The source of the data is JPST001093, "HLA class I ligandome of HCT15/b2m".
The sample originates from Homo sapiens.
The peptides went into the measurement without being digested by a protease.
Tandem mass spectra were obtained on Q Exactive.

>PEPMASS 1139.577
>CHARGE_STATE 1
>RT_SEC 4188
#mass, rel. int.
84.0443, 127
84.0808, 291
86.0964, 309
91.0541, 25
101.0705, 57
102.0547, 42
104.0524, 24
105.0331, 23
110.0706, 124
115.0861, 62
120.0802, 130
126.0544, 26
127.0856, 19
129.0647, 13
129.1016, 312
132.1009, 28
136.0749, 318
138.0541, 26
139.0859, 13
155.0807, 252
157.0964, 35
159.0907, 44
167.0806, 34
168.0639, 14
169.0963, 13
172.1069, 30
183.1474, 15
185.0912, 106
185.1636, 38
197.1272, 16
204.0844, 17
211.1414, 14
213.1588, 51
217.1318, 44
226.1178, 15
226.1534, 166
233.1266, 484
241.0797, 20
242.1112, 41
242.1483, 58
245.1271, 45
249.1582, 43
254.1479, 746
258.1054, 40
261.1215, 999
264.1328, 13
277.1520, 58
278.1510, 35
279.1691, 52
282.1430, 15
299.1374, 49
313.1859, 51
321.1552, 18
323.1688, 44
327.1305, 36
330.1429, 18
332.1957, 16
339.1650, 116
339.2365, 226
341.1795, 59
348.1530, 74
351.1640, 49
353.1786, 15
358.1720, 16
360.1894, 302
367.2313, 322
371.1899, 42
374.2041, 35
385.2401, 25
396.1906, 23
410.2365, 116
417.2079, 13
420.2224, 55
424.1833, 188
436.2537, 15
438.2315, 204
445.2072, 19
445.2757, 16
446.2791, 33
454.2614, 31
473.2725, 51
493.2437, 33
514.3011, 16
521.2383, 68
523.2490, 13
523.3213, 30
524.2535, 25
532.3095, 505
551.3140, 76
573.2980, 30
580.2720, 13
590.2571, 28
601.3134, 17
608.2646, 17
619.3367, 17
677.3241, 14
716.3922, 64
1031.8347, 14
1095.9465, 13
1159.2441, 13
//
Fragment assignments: 279.1691 (y2+); 532.3095 (y5+); 619.3367 (y6+); 716.3922 (y7+); 261.1215 (b2+); 424.1833 (b3+); 521.2383 (b4+); 608.2646 (b5+); 590.2571 (b5-H2O+); 233.1266 (a2+); 396.1906 (a3+); 493.2437 (a4+); 580.2720 (a5+); 242.1112 (SPG internal); 254.1479 (PGV internal); 264.1328 (PSP-H2O internal); 282.1430 (PSP internal); 330.1429 (YPS-H2O internal); 339.1650 (PSPG internal); 341.1795 (SPGV internal); 348.1530 (YPS internal); 367.2313 (PGVL internal); 438.2315 (PSPGV internal); 445.2072 (YPSP internal); 551.3140 (PSPGVL internal); 86.0964 (imm L/I); 120.0802 (imm F); 136.0749 (imm Y)
Best hit: PYYPSPGVLF (very strong, 98%)
Calculated monoisotopic mass: 1138.5699 Da
Share of listed intensity explained: 56%
Bonds covered: 5 of 9
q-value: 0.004
Source protein: Heterochromatin protein 1-binding protein 3 (HP1BP3, Q5SSJ5)
Residues: 414-423
Measured neutral mass: 1138.570 Da
Stretches of unproven order: P1-Y2, P6-V8, L9-F10